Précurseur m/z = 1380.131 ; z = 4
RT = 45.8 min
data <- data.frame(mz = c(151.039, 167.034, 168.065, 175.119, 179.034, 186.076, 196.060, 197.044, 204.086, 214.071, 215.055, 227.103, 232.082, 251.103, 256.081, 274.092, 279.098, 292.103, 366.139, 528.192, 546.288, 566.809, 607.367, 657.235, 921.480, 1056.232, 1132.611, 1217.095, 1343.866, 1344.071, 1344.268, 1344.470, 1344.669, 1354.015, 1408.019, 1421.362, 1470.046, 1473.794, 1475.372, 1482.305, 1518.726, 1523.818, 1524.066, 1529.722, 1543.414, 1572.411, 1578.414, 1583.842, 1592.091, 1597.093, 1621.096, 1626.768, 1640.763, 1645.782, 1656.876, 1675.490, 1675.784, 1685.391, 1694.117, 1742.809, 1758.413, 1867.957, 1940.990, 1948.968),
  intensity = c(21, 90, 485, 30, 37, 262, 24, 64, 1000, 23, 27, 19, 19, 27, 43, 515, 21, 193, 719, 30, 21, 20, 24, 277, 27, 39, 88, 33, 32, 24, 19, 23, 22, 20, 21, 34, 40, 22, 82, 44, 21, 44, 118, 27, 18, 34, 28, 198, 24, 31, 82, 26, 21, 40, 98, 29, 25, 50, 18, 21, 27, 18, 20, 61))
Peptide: none found
Measured neutral mass: 5516.495 Da

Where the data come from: Sample details: material: plasma. Proteolysis: trypsin. The data were collected using HCD fragmentation.